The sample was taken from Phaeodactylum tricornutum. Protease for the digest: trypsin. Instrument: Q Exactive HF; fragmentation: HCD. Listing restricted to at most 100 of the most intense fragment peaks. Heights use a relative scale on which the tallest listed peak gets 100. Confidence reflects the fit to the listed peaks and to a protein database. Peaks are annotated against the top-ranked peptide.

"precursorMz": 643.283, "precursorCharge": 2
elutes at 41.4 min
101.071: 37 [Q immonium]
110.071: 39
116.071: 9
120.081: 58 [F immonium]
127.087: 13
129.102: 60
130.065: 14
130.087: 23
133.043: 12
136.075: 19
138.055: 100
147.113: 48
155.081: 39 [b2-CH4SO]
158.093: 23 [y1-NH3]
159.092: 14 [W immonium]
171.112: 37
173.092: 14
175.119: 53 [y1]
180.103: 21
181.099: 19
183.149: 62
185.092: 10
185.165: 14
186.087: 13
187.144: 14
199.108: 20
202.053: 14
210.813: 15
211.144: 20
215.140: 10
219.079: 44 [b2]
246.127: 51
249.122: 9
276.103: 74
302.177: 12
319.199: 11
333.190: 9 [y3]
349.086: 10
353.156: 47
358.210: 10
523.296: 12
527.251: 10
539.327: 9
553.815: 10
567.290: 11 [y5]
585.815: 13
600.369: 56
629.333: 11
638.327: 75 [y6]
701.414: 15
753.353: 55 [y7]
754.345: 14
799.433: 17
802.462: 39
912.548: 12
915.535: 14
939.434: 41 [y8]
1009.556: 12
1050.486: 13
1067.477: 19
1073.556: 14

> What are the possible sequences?
AM(+15.99)QWDASFASR (0.99)